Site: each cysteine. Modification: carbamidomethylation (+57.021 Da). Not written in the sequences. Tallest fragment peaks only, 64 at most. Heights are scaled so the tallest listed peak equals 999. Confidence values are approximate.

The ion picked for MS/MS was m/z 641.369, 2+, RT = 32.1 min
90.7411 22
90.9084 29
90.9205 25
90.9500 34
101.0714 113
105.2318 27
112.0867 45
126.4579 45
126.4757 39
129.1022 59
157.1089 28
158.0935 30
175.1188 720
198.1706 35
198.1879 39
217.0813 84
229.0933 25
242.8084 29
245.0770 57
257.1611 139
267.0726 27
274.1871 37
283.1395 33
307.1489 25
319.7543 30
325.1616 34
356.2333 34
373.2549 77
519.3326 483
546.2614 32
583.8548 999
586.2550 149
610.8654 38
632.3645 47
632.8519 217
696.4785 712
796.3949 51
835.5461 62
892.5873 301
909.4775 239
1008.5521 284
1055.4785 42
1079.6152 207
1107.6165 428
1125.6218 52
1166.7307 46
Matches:
1. DEQGRPLIVVR (confident)
Chemical formula: C55H96N18O17
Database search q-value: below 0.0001
Protein's organism: Sordaria macrospora
Observed mass: 1280.723 Da
Order not fixed by the main ion series: Q3-R5, P6-L7
Fragment matches: 175.1188 y_1 | 274.1871 y_2 | 373.2549 y_3 | 696.4785 y_6 | 519.3326 y_9^2 | 583.8548 y_10^2 | 245.0770 b_2 | 586.2550 b_5 | 796.3949 b_7 | 909.4775 b_8 | 1008.5521 b_9 | 1107.6165 b_10 | 157.1089 y_1-18 | 158.0935 y_1-17 | 257.1611 y_2-17 | 356.2333 y_3-17 | 835.5461 y_7-17 | 217.0813 a_2 | 1079.6152 a_10 | 632.3645 precursor-18^2 | 632.8519 precursor-17^2 | 101.0714 immonium Q | 112.0867 immonium R-17

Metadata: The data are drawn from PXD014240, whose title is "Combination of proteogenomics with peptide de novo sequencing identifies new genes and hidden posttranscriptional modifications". The sample comes from Sordaria macrospora. Digest: trypsin.